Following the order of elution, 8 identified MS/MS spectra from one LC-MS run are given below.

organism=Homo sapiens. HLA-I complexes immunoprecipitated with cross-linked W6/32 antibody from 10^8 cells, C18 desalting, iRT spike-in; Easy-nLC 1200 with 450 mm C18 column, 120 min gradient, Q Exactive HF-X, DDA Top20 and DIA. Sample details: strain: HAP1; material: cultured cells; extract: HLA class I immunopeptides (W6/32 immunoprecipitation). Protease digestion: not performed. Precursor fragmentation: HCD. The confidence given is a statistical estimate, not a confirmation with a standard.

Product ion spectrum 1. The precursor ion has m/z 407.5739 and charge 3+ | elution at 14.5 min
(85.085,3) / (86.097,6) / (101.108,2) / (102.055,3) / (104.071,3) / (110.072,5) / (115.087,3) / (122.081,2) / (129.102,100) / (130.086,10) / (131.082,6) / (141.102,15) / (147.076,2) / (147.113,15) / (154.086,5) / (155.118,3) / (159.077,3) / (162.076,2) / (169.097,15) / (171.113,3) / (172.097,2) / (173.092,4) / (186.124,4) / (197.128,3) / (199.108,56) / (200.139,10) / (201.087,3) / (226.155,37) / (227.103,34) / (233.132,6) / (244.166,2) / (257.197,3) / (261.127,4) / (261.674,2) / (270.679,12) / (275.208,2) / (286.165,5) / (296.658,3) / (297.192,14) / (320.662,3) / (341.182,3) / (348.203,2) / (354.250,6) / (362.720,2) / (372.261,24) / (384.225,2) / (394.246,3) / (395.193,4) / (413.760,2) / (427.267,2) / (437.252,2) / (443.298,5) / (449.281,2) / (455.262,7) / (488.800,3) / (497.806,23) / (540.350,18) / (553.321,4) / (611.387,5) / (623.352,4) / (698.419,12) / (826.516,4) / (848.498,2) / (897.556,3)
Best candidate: PEPAKSAPAPKK (prob. 0.99)
Mass error: +6.1 ppm
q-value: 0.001
Precursor neutral mass: 1219.700 Da
Assignments:
imm(K): 101.108
imm(E): 102.055
y1-18: 129.102
y1-17: 130.086
internal-SA-28: 131.082
internal-PA-28: 141.102
y1: 147.113
internal-SA: 159.077
internal-PA: 169.097
a2: 199.108
internal-AK: 200.139
internal-PK: 226.155
b2: 227.103
y2-18: 257.197
y5^2+: 270.679
y2: 275.208
b6-18^2+: 296.658
internal-PAK: 297.192
b7^2+: 341.182
y3-18: 354.250
y3: 372.261
internal-PAKS: 384.225
internal-PAPK: 394.246
b4: 395.193
y8^2+: 413.760
y4: 443.298
y9^2+: 449.281
internal-PAKSA: 455.262
y10-18^2+: 488.800
y10^2+: 497.806
y5: 540.350
y11-18^2+: 553.321
y6: 611.387
y7: 698.419
y8: 826.516
y9: 897.556

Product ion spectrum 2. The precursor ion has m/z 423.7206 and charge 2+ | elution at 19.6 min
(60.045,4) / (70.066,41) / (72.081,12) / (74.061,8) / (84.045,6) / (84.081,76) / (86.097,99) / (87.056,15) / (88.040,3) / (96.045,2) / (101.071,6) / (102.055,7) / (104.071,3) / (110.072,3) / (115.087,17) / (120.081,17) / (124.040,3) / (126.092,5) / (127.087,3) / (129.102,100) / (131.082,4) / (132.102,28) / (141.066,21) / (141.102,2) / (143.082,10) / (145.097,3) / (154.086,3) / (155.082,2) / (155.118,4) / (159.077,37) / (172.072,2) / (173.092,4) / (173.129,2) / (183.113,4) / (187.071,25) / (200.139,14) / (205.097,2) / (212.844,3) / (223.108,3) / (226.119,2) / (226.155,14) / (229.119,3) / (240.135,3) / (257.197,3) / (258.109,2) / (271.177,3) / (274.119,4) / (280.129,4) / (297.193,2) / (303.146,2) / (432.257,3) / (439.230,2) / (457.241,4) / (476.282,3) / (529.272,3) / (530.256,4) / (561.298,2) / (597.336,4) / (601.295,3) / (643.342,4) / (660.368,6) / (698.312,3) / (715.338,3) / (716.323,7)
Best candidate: GEAKASGNL (prob. 0.99)
Mass error: +2.8 ppm
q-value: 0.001
Precursor neutral mass: 845.427 Da
Assignments:
imm(S): 60.045
imm(E-18): 84.045
imm(K-17): 84.081
imm(L/I): 86.097
imm(N): 87.056
imm(E): 102.055
y1: 132.102
a2: 159.077
b2: 187.071
y2-17: 229.119
b3: 258.109
internal-AKA: 271.177
b5-18: 439.230
b5: 457.241
b7: 601.295
y7-17: 643.342
y7: 660.368
b8-17: 698.312
b8: 715.338

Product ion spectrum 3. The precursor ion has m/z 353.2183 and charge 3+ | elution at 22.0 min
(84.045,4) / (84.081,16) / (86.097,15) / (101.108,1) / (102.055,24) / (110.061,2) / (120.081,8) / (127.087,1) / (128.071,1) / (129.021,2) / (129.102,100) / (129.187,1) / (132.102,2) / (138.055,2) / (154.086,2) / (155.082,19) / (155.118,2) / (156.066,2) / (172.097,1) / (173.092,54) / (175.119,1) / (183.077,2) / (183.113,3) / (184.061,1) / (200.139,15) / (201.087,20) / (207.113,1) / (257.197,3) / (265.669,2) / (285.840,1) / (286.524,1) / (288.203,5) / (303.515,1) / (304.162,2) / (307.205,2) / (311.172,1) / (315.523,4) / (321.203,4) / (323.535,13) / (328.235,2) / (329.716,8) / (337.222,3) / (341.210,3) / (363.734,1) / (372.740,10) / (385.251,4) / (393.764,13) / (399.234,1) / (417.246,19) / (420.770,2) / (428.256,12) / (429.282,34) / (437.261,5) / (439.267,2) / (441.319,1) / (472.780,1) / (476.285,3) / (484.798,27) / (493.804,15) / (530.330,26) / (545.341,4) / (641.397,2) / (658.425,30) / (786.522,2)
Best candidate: AEAKKIERL (prob. 0.99)
Mass error: +3.7 ppm
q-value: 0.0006
Protein match: Probable U3 small nucleolar RNA-associated protein 11 (UTP11, Q9Y3A2)
Precursor neutral mass: 1056.633 Da
Assignments:
imm(E-18): 84.045
imm(K-17): 84.081
imm(L/I): 86.097
imm(K): 101.108
imm(E): 102.055
y1: 132.102
a2: 173.092
b2-18: 183.077
internal-AK: 200.139
b2: 201.087
internal-KK: 257.197
y4^2+: 265.669
y7^3+: 286.524
y2: 288.203
b6^2+: 321.203
internal-AKK: 328.235
y5^2+: 329.716
y6-17^2+: 385.251
y6^2+: 393.764
y3-18: 399.234
y3: 417.246
y7-17^2+: 420.770
y7^2+: 429.282
internal-AKKI: 441.319
y8-18^2+: 484.798
y8^2+: 493.804
y4: 530.330
b6: 641.397
y5: 658.425
y6: 786.522

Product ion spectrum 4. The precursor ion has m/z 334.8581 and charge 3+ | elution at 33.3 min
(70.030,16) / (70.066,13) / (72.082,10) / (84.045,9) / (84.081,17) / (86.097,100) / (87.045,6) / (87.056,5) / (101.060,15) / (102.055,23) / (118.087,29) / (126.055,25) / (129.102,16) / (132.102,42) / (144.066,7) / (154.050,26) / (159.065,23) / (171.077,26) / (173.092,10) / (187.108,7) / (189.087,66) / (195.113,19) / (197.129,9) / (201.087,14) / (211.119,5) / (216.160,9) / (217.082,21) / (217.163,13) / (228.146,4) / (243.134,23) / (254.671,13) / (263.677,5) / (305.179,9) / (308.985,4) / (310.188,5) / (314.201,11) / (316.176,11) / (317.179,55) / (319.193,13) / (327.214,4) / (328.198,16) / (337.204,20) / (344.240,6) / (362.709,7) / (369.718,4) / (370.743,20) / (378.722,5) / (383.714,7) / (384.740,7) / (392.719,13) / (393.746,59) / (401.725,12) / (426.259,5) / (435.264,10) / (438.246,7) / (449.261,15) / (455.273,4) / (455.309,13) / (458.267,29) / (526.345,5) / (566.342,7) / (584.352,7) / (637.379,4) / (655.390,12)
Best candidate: SEARVKAEL (prob. 0.90)
Mass error: +1.9 ppm
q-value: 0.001
Protein match: Transcription factor IIIB 90 kDa subunit (BRF1, Q92994)
Precursor neutral mass: 1001.552 Da
Assignments:
imm(V): 72.082
imm(E-18): 84.045
imm(K-17): 84.081
imm(L/I): 86.097
imm(E): 102.055
y1: 132.102
a2: 189.087
b2: 217.082
y2-18: 243.134
internal-ARV: 327.214
b7-18^2+: 362.709
y7-18^2+: 384.740
y7^2+: 393.746
y8-18^2+: 449.261
internal-ARVK: 455.309
y8^2+: 458.267

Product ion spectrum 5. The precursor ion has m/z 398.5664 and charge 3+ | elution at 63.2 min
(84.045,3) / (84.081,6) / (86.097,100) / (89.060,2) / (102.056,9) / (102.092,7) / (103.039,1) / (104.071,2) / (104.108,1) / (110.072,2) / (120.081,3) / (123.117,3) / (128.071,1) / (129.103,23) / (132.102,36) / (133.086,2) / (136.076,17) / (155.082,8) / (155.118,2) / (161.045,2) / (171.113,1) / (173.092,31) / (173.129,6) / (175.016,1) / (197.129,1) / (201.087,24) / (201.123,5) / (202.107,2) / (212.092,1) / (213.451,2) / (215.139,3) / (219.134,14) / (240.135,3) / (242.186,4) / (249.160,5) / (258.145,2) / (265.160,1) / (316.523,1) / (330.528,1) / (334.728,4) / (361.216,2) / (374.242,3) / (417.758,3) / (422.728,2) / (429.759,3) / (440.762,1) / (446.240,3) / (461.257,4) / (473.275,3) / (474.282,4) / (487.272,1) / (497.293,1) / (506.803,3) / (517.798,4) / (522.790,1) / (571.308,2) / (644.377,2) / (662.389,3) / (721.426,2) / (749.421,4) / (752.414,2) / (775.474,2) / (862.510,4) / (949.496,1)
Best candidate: AELKEKYISL (prob. 0.99)
Mass error: +5.9 ppm
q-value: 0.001
Protein match: GRIP and coiled-coil domain-containing protein 1 (GCC1, Q96CN9)
Precursor neutral mass: 1192.677 Da
Assignments:
imm(E-18): 84.045
imm(K-17): 84.081
imm(L/I): 86.097
imm(E): 102.056
y1: 132.102
imm(Y): 136.076
a2: 173.092
b2: 201.087
y2-18: 201.123
y2: 219.134
internal-KE-18: 240.135
internal-LK: 242.186
internal-KE: 258.145
b7-18^2+: 422.728
y7^2+: 440.762
b9-18^2+: 522.790
b5: 571.308
y6: 752.414
y7-18: 862.510

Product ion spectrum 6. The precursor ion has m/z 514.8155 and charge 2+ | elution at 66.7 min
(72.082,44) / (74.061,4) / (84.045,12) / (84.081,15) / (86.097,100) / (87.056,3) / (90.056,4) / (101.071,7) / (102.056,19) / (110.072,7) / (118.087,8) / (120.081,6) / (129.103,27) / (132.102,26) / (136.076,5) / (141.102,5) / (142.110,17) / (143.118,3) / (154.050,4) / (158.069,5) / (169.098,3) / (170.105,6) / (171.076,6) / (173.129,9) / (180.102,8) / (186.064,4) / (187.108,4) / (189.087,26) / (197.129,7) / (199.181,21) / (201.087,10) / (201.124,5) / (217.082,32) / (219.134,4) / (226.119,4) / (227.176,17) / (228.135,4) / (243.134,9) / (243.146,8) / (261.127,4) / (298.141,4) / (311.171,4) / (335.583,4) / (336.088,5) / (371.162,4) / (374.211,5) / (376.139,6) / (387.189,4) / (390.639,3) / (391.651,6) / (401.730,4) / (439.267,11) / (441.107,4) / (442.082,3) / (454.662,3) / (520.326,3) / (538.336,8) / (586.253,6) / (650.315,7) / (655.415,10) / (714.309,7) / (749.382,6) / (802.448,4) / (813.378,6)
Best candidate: ILM(ox)PVNKVV (prob. 0.85) or other (prob. 0.15)
Mass error: +6.3 ppm
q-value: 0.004
Protein match: YEATS domain-containing protein 2 (YEATS2, Q9ULM3)
Precursor neutral mass: 1027.616 Da
Assignments:
imm(V): 72.082
imm(K-17): 84.081
imm(L/I): 86.097
imm(N): 87.056
y1: 118.087
a2: 199.181
b2: 227.176
internal-PVN: 311.171
b3: 374.211
y7^2+: 401.730
internal-PVNK: 439.267
internal-PVNKV: 538.336
y6: 655.415
y7: 802.448

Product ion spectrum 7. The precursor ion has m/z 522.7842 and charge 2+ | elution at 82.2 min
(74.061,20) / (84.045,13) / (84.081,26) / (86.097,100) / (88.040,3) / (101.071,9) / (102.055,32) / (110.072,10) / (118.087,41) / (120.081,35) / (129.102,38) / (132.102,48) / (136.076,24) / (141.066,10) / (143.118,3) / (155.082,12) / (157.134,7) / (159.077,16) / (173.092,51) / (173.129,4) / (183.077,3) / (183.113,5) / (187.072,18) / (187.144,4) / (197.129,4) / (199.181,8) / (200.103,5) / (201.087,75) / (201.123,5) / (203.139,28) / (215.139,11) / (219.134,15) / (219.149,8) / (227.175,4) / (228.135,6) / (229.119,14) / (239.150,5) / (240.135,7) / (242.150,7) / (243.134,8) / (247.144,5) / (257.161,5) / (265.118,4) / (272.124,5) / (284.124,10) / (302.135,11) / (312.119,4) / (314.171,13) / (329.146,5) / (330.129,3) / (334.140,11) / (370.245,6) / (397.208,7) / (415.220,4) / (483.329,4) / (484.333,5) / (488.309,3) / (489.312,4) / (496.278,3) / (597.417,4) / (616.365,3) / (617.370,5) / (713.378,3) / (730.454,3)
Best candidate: AETIVQAEAL (prob. 0.99)
Mass error: +3.8 ppm
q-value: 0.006
Protein match: Centrosomal protein of 192 kDa (CEP192, Q8TEP8)
Precursor neutral mass: 1043.554 Da
Assignments:
imm(T): 74.061
imm(E-18): 84.045
imm(L/I): 86.097
imm(Q): 101.071
imm(E): 102.055
y1: 132.102
a2: 173.092
b2-18: 183.077
internal-TI-28: 187.144
internal-TI-18: 197.129
internal-QA: 200.103
b2: 201.087
y2: 203.139
internal-TI: 215.139
internal-VQ: 228.135
internal-AEA: 272.124
b3-18: 284.124
b3: 302.135
y3-18: 314.171
internal-QAE: 329.146
b4-18: 397.208
b4: 415.220
b5-18: 496.278
b7: 713.378

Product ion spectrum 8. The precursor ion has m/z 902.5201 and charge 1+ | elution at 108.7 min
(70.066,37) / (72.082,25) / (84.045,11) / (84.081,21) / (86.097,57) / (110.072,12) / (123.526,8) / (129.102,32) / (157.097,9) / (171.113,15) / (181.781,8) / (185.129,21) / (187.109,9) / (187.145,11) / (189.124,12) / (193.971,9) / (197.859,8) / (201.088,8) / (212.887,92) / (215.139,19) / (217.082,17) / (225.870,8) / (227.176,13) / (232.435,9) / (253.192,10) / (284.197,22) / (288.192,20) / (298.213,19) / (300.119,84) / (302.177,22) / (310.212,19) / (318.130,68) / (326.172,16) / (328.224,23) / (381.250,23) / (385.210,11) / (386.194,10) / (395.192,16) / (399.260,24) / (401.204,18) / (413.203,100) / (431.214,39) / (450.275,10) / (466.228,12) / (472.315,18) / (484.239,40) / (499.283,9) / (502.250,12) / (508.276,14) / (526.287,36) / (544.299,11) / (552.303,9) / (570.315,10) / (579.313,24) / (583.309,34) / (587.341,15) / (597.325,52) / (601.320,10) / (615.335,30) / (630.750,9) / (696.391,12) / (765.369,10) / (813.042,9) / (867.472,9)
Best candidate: SETILAVGL (prob. 0.99)
Mass error: +0.9 ppm
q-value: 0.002
Protein match: Nuclear pore complex protein Nup155 (NUP155, O75694)
Precursor neutral mass: 901.513 Da
Assignments:
imm(V): 72.082
imm(E-18): 84.045
imm(L/I): 86.097
y2-18: 171.113
y2: 189.124
b2: 217.082
internal-LAV: 284.197
y3: 288.192
internal-ILA: 298.213
internal-TIL-18: 310.212
b3: 318.130
internal-TIL: 328.224
internal-TILA: 399.260
b4-18: 413.203
b4: 431.214
y5: 472.315
b5-18: 526.287
b5: 544.299
a6: 587.341
b6-18: 597.325
b6: 615.335
b7-18: 696.391